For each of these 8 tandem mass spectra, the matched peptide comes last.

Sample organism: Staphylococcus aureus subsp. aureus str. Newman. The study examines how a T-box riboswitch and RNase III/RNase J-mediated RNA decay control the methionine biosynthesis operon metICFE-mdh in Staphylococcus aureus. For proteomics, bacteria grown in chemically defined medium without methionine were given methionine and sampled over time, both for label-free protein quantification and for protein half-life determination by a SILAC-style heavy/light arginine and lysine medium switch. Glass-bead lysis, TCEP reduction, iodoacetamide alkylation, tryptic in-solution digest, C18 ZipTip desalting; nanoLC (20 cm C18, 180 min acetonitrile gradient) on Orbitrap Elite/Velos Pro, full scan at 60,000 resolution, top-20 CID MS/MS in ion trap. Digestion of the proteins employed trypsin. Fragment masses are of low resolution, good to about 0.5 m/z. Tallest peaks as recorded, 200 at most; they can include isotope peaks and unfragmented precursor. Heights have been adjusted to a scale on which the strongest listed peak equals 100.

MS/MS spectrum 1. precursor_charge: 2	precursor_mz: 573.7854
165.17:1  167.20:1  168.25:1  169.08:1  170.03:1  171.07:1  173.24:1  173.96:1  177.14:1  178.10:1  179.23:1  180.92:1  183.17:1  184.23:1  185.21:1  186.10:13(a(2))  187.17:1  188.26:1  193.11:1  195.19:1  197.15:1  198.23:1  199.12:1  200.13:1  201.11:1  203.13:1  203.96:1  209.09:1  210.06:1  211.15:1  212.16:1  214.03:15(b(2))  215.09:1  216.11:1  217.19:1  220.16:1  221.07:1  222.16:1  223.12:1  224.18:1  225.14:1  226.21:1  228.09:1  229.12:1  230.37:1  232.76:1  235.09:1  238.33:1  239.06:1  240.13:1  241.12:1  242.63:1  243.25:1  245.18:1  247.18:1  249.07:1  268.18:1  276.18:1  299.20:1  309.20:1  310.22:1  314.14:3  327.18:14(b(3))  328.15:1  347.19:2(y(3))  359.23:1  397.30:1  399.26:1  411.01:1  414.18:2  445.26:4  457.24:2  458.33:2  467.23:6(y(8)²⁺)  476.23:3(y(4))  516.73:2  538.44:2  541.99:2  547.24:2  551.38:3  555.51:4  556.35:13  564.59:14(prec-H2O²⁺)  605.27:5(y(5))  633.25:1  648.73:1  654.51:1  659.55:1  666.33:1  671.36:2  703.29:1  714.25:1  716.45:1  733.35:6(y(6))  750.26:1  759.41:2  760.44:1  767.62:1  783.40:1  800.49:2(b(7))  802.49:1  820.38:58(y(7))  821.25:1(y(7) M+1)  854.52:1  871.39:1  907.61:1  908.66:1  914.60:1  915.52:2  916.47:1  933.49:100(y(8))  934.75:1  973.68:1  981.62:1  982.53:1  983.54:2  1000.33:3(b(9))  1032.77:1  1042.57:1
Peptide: NVISQEEAEK - high, 99%
Precursor mass error: -0.2 ppm; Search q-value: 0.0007; Species: Staphylococcus aureus

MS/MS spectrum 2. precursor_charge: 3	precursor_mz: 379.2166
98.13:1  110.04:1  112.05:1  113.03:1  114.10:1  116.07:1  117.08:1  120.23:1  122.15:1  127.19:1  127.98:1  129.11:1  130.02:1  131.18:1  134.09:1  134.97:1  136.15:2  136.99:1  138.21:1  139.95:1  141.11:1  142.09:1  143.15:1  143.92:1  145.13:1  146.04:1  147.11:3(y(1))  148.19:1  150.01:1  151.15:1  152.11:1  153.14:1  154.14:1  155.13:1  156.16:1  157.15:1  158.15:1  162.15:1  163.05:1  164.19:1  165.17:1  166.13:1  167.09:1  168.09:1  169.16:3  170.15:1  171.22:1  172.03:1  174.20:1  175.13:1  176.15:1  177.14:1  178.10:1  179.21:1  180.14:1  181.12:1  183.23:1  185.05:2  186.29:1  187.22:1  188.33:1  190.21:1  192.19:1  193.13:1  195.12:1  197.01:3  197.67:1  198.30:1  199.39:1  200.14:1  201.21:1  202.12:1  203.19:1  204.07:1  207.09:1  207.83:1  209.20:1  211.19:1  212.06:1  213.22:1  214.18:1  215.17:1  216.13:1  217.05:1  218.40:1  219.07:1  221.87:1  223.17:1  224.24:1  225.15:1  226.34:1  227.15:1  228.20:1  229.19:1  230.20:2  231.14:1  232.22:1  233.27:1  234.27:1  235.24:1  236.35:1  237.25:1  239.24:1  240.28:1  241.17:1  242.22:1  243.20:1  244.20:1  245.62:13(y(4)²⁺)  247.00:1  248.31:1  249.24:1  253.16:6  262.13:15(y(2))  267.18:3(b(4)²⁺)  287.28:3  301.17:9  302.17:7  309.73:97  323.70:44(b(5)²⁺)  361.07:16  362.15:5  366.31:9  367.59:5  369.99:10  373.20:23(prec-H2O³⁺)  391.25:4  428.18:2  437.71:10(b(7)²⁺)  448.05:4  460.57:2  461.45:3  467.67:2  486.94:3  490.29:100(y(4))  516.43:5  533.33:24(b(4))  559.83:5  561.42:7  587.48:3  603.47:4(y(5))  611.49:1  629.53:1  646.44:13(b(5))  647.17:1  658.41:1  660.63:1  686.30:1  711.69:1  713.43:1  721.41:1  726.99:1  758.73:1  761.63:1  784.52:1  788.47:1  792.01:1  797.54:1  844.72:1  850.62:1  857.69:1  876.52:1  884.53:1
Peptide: YKQLILDDK - high, 99%
Precursor mass error: -0.4 ppm; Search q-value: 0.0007; Species: Staphylococcus aureus

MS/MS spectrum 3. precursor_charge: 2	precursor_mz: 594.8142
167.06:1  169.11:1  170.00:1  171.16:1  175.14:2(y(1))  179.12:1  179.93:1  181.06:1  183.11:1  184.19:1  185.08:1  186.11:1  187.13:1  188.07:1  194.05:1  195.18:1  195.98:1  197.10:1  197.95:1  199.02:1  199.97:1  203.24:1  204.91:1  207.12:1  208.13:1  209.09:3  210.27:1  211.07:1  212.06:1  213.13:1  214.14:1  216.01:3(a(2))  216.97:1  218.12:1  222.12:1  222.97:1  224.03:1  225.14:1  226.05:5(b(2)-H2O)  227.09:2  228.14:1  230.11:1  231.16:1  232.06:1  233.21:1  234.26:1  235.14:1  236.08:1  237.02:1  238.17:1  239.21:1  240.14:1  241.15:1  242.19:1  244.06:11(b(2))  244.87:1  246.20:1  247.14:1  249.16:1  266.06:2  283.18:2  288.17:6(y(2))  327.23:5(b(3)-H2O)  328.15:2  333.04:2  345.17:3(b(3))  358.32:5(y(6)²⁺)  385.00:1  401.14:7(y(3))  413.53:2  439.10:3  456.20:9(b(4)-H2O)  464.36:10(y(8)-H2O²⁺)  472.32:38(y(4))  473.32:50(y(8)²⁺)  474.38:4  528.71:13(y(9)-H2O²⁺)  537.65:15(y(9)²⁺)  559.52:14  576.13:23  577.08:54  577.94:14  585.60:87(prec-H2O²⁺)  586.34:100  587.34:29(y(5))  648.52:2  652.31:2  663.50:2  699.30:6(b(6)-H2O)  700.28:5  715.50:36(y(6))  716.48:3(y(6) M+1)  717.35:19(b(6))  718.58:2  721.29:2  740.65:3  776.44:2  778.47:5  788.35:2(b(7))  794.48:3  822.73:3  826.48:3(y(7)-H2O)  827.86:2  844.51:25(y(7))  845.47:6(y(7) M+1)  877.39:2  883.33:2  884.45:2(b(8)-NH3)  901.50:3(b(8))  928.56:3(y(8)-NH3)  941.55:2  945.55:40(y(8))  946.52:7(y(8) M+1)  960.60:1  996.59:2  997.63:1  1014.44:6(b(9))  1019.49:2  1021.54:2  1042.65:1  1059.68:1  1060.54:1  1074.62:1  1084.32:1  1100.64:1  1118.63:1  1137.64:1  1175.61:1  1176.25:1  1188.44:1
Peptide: NETEKDALIR - high, 99%
Precursor mass error: -0.6 ppm; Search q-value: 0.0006; Species: Staphylococcus aureus

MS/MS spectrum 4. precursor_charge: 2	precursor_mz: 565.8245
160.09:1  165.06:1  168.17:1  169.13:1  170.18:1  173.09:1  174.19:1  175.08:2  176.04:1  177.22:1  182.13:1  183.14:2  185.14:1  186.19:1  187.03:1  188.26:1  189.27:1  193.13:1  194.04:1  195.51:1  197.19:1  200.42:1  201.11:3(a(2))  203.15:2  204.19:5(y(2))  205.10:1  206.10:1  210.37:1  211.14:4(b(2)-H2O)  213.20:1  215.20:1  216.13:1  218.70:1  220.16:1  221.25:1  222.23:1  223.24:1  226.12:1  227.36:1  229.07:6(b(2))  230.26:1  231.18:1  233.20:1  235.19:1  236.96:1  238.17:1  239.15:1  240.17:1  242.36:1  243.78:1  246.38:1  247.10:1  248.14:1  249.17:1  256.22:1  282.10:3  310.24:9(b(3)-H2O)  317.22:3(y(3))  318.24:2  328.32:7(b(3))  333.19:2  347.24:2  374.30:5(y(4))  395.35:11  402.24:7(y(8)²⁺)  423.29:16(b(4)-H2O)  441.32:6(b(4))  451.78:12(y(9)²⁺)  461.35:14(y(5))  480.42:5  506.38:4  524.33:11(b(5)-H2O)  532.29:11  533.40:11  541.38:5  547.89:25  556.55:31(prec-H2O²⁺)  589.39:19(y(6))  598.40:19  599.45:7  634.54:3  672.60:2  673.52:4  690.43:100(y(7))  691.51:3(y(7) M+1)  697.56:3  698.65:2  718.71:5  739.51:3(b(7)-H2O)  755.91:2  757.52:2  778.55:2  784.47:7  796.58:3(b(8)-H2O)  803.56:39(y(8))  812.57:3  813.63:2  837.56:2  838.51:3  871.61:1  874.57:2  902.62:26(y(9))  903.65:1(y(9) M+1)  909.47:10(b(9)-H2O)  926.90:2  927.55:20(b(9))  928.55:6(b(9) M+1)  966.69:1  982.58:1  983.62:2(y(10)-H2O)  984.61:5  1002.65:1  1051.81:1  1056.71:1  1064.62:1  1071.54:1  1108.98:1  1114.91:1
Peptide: EVVITQSGIGK - high, 99%
Precursor mass error: +0.1 ppm; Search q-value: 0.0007; Species: Staphylococcus aureus

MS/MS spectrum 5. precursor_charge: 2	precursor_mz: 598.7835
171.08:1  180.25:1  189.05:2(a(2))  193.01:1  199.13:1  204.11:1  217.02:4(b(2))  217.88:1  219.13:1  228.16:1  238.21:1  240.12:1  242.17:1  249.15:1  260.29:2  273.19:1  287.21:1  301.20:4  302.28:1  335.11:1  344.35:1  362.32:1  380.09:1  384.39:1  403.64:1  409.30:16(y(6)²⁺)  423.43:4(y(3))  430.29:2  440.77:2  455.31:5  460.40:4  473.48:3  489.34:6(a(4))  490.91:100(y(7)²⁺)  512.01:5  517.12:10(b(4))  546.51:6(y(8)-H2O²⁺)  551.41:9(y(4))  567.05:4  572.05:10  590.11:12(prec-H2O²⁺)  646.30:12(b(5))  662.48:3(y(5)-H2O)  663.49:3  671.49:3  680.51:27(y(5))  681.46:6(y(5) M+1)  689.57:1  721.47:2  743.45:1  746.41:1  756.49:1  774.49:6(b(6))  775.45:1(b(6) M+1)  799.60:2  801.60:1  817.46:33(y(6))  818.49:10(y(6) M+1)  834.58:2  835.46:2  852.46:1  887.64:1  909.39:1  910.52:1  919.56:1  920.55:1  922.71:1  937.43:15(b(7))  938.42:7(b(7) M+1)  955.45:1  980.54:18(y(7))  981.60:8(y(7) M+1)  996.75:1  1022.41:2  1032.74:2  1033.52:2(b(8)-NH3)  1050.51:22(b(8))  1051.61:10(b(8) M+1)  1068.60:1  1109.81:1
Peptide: SEYHEQYLK - high, 99%
Precursor mass error: +1.2 ppm; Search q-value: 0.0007; Species: Staphylococcus aureus

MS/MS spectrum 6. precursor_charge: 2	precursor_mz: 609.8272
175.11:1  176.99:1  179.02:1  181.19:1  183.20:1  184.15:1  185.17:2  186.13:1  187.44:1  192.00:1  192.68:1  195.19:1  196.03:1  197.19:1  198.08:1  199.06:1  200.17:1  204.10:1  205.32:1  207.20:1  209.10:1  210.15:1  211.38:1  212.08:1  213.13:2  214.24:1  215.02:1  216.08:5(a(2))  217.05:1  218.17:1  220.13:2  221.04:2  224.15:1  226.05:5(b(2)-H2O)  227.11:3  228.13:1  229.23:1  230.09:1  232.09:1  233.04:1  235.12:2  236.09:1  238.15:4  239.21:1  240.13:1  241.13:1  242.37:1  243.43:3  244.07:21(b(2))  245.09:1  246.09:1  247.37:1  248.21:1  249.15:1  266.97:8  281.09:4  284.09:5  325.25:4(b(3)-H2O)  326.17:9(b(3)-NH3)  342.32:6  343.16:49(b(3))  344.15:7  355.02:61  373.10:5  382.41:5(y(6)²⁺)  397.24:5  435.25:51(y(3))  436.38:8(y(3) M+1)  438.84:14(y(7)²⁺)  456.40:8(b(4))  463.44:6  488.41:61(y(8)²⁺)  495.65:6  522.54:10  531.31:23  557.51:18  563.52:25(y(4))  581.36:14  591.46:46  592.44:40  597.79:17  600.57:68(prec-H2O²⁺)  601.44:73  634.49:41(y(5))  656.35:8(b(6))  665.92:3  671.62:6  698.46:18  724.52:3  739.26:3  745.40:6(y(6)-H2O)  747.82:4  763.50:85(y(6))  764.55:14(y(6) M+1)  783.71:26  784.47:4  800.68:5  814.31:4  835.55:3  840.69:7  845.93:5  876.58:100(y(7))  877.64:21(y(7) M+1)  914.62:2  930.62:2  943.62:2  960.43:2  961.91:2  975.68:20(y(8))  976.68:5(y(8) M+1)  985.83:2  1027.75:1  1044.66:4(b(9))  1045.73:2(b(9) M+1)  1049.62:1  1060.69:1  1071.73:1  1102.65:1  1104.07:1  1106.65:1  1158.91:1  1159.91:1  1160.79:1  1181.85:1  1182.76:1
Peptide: NEVIEAKPYR - high, 99%
Precursor mass error: -0.5 ppm; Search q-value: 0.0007; Species: Staphylococcus aureus

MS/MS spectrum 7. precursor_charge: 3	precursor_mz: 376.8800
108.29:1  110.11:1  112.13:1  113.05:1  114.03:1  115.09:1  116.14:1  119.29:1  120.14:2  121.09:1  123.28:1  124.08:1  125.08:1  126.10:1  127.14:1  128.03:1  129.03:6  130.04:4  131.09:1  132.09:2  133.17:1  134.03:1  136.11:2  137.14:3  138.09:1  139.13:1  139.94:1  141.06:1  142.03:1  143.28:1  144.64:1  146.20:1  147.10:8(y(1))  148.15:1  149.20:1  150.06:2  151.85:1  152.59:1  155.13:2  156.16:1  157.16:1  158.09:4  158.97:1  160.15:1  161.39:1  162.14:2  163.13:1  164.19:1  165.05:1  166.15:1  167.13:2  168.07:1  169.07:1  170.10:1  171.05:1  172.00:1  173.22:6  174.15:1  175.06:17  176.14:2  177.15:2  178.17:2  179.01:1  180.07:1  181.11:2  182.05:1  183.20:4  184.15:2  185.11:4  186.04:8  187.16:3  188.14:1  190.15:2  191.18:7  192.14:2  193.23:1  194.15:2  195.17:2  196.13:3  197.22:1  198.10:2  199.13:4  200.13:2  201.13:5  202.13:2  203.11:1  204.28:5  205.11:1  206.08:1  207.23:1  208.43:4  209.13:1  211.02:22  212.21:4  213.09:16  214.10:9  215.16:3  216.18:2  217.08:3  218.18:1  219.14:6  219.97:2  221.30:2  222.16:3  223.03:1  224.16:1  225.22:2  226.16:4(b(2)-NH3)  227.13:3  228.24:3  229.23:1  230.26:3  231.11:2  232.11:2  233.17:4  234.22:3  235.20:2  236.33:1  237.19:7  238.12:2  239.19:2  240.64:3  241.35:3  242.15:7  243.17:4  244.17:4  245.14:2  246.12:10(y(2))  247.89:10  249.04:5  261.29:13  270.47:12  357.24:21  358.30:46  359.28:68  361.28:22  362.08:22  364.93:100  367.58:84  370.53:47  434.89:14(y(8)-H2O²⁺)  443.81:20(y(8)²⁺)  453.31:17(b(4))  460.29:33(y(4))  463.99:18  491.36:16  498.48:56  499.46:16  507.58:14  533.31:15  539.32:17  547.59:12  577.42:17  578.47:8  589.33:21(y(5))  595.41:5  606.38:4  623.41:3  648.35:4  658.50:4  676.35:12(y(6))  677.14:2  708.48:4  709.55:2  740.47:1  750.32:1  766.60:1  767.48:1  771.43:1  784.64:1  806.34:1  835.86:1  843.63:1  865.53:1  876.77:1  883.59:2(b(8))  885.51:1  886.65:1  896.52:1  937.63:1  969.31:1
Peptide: NKPLSEDVVK - high, 99%
Precursor mass error: -0.4 ppm; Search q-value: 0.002; Species: Staphylococcus aureus

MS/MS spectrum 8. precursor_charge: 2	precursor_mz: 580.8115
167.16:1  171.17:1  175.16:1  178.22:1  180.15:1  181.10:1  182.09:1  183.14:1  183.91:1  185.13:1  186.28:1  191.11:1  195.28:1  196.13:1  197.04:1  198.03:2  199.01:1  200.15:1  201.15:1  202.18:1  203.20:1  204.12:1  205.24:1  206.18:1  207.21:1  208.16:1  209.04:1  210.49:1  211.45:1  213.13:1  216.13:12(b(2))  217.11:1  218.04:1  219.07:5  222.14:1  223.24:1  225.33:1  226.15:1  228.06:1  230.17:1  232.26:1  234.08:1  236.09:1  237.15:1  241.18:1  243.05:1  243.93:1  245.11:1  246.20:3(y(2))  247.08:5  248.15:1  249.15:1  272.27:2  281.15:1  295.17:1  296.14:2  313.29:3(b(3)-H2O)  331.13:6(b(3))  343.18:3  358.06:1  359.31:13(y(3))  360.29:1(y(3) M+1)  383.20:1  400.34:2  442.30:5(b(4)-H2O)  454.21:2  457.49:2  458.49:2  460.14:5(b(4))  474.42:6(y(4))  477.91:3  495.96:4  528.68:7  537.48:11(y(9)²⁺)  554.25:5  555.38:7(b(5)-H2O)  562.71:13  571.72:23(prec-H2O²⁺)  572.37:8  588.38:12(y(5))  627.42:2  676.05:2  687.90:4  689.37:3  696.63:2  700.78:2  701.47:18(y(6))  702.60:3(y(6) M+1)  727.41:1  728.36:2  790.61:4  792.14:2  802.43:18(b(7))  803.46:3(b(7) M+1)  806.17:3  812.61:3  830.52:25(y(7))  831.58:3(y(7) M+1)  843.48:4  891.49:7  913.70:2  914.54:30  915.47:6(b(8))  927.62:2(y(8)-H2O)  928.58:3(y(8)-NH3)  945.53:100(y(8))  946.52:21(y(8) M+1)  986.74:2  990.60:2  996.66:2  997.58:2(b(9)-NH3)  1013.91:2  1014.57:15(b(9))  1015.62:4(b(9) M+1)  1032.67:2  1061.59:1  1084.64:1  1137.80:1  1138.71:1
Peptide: SKDEINDLVK - high, 99%
Precursor mass error: -0.0 ppm; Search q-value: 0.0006; Species: Staphylococcus aureus